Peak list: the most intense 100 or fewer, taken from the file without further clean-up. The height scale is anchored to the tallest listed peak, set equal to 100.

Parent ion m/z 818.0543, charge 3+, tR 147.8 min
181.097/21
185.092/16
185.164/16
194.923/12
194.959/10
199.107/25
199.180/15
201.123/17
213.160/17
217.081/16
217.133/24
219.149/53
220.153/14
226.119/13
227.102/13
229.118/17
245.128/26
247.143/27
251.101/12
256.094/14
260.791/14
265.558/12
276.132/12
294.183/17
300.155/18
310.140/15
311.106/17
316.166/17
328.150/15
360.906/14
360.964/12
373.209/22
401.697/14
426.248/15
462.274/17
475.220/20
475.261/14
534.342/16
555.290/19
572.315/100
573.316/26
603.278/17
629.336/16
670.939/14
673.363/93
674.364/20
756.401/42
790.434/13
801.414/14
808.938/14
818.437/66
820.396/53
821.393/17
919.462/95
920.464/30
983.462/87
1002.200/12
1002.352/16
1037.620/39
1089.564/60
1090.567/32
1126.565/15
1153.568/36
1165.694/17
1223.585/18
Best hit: VFSEGSFPTEFAGIYM[Oxidation]TPAQTR
Confidence: 90%
Other candidates: nothing close
Molecular formula: C111H162N26O35S; Calculated monoisotopic mass: 2451.1417 Da; Mass error: -0.2 ppm; Matched intensity: 57%; Bond coverage: 7 of 21; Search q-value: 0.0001; Precursor neutral mass: 2451.141 Da; Order not fixed by the main ion series: V1-F2, S3-A12, G13-I14, A19-R22
Annotation: 572.32: y5, 919.46: y8-CH4SO, 673.36: y6, 983.46: y8, 1089.56: y10-CH4SO, 219.15: a2, 820.40: y7, 756.40: y7-CH4SO, 1153.57: y10, 1090.57: y10-CH4SO isotope, 920.46: y8-CH4SO isotope, 247.14: b2, 573.32: y5 isotope, 674.36: y6 isotope, 475.22: internal-FPTE, 555.29: y5-NH3, 316.17: b3-H2O, 603.28: internal-PTEFAG, 821.39: y7 isotope, 328.15: internal-PTE, 310.14: internal-PTE-H2O, 401.70: y7-H2O++, 220.15: a2 isotope, 475.26: y4, 276.13: internal-FAG

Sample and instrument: The sample is from Chlorobaculum tepidum TLS. The sample: material: whole cell lysate; time: 20 hours post incubation. Digested with trypsin. How were the ions fragmented? By HCD.